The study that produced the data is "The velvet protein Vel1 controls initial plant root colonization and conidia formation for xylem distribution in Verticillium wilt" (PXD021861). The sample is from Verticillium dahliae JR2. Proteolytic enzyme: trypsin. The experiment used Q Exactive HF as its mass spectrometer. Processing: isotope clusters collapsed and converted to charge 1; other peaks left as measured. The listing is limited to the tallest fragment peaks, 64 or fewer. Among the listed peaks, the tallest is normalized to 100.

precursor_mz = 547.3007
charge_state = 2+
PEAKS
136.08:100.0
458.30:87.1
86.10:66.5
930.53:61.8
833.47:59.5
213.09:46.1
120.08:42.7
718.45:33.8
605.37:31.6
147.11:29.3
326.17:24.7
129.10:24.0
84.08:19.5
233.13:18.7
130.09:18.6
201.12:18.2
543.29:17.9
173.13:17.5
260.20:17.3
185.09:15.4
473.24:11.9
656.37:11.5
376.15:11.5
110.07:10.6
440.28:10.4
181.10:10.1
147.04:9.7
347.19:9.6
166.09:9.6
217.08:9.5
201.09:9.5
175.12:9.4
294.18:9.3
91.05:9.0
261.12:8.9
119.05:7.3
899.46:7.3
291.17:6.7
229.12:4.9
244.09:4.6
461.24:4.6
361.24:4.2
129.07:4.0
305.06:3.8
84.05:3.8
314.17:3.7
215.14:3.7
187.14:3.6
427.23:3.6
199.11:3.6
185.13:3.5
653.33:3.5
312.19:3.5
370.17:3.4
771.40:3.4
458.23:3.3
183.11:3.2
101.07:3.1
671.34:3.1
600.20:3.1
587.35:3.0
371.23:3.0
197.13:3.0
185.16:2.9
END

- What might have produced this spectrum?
  * YPDLFPTLK - 0.99

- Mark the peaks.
  147.11 y1 +K | 260.20 y2 +L | 361.24 y3 +T | 458.30 y4 +P | 605.37 y5 +F | 718.45 y6 +L | 833.47 y7 +D | 930.53 y8 +P | 261.12 b2 +YP | 376.15 b3 +D | 129.10 y1-H2O | 130.09 y1-NH3 | 440.28 y4-H2O | 587.35 y5-H2O | 294.18 y5-H2O^2+ | 233.13 a2 | 181.10 internal-PT-H2O | 185.09 internal-PD-CO | 187.14 internal-TL-CO | 197.13 internal-TL-H2O | 199.11 internal-PT | 201.12 internal-DL-CO | 213.09 internal-PD | 215.14 internal-TL | 229.12 internal-DL | 312.19 internal-PTL | 326.17 internal-PDL | 473.24 internal-PDLF | 671.34 internal-PDLFPT | 84.08 K-NH3 immonium | 86.10 L/I immonium | 120.08 F immonium | 136.08 Y immonium

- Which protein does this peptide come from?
  Peptidase M3A/M3B catalytic domain-containing protein (VDGE_07942, A0A444S5W7), residues 217 to 225; number of other genes with the same peptide: 1.

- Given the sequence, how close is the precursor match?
  The calculated m/z is 547.3001, so the error is +1.2 ppm.

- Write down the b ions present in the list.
  b2 and b3.

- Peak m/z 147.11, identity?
  Assignment for m/z 147.11: y1, i.e. the last residue (K), charge 1+.